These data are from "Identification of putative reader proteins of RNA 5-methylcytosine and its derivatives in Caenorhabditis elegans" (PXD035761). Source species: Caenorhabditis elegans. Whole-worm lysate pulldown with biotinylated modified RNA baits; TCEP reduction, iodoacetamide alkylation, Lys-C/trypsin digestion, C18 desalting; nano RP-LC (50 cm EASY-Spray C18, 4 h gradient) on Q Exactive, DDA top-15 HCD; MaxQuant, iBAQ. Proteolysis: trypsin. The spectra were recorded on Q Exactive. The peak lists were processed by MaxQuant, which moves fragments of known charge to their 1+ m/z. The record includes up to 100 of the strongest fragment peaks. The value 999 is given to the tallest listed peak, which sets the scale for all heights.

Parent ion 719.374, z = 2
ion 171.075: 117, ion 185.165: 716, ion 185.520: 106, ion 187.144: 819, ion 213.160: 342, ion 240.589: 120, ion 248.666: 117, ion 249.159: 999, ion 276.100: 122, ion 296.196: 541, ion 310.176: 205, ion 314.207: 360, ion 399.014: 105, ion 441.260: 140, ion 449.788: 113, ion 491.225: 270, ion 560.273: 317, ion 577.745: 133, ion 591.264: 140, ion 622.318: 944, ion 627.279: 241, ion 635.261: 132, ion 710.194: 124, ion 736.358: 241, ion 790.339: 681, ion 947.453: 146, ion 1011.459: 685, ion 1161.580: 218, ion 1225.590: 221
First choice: IVTIM[Oxidation]QNPSQYK (99%)
Mods: oxidation on M5 | Elemental formula: C63H104N16O20S | Monoisotopic mass: 1436.7334 Da | Intensity explained: 48% | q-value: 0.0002 | Protein match: Small ribosomal subunit protein uS13 (rps-18, O18240) | Taxon: Caenorhabditis elegans | Neutral mass: 1436.733 Da | Order not fixed by the main ion series: I1-V2, M5-Q6, P8-Q10, Y11-K12
Marked peaks: 622.32 = y5, 185.17 = a2, 1011.46 = y8, 296.20 = b3-H2O, 314.21 = b3, 213.16 = b2, 736.36 = y6, 1225.59 = y10, 310.18 = y2, 947.45 = y8-CH4SO, 276.10 = int M[Oxidation]Q